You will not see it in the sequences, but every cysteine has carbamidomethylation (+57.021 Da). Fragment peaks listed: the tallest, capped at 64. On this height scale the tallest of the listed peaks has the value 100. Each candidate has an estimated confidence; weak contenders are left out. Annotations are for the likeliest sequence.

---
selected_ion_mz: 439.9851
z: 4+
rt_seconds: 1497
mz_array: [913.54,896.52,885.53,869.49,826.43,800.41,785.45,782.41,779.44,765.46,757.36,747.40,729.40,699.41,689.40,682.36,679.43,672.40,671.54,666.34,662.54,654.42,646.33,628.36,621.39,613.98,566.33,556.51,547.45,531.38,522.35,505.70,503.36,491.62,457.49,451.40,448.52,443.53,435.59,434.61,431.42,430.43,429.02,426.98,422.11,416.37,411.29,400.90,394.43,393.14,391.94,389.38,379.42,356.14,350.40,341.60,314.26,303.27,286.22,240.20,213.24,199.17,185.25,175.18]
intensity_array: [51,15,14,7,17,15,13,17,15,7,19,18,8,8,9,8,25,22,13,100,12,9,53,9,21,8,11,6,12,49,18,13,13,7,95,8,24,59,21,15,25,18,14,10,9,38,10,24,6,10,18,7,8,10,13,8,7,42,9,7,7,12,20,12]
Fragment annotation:
mz,ion
175.18,y1
286.22,y2-NH3
303.27,y2
350.40,b6²⁺
400.90,b7²⁺
416.37,y3
435.59,parent-H2O⁴⁺
457.49,b8²⁺
531.38,y4
547.45,b10-H2O²⁺
566.33,b5-H2O
613.98,b11²⁺
628.36,y5-H2O
646.33,y5
662.54,b12-H2O²⁺
671.54,b12²⁺
682.36,b6-NH3
699.41,b6
729.40,y6-H2O
747.40,y6
800.41,b7
913.54,b8
Interpretation: KLERGDTLPTDDIQR
Match confidence: 99%
Other candidates: -
Mods: none | Elemental formula: C73H125N23O27 | Theoretical neutral mass: 1755.9115 Da | Error: -0.1 ppm | Measured neutral mass: 1755.911 Da | Residues whose order the peaks leave open: K1-D6

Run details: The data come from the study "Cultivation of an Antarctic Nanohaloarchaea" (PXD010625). Sample conditions: run type: fraction series; organism: Candidatus Nanohaloarchaeum antarcticus with Halorubrum lacusprofundi (enrichment co-culture); material: cells (whole cell protein extract); extract: SDS-PAGE gel slice, in-gel trypsin digest; fraction: gel slice below 52 kDa. Protease used: trypsin. MS/MS acquired on Orbitrap Fusion Lumos. Expect fragment mass errors of up to 0.5 m/z.